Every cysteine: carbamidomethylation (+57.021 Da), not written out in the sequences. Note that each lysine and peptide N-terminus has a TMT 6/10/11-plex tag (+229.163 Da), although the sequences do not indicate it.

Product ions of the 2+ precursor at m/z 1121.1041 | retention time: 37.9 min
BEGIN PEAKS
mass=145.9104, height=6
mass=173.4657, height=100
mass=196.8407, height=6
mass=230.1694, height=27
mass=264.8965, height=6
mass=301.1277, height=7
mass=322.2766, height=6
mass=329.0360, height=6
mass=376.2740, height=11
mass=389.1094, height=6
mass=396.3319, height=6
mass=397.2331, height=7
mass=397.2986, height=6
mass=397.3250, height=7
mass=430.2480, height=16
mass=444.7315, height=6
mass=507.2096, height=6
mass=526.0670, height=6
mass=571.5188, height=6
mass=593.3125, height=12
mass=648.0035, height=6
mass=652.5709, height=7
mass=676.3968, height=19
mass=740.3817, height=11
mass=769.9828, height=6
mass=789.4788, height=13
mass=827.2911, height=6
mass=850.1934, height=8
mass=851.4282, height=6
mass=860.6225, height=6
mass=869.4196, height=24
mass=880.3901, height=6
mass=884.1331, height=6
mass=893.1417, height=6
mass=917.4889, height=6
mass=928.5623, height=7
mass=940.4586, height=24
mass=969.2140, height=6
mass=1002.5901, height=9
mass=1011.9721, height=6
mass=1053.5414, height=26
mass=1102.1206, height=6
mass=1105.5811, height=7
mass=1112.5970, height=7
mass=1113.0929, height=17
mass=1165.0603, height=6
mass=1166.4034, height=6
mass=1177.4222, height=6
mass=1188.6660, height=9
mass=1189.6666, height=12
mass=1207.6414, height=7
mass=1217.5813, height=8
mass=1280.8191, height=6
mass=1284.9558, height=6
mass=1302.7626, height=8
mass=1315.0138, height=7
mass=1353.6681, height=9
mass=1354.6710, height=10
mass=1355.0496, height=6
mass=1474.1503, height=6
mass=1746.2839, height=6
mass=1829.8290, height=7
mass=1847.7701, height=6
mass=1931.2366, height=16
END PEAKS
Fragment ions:
376.27 y(1) +K
676.40 y(3) +NW
789.48 y(4) +I
1002.59 y(6) +NV
1188.67 y(7) +W
430.25 b(2) +AE
593.31 b(3) +Y
740.38 b(4) +F
869.42 b(5) +E
940.46 b(6) +A
1053.54 b(7) +I
1353.67 b(9) +WN
1112.60 prec-NH3++
230.17 tag ion
1113.09 prec-NH3++ isotope
1189.67 y(7) isotope
1354.67 b(9) isotope
Likeliest peptide: AEYFEAIWNVINWK, very strong, 99%
Molecular formula: C103[13C]8H159N21[15N]2O26
Error: -4.4 ppm
Cleavages seen: 11 of 13
Source protein: Superoxide dismutase (CTHT_0019550, G0S339)
Location: 205-218
Residues whose order the peaks leave open: A1-E2, N12-W13

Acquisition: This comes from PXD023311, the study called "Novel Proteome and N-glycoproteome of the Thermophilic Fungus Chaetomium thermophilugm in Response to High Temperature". Derived from Thermochaetoides thermophila. Conditions of this sample: strain: CGMCC 3.17990; material: mycelium; medium: CCM medium; time: 3 days growth; temperature: 30, 50 and 55 °C mixed in one TMT set; fraction: 10. The sample was digested using trypsin. Spectra were acquired by HCD fragmentation; the instrument was Q Exactive Plus.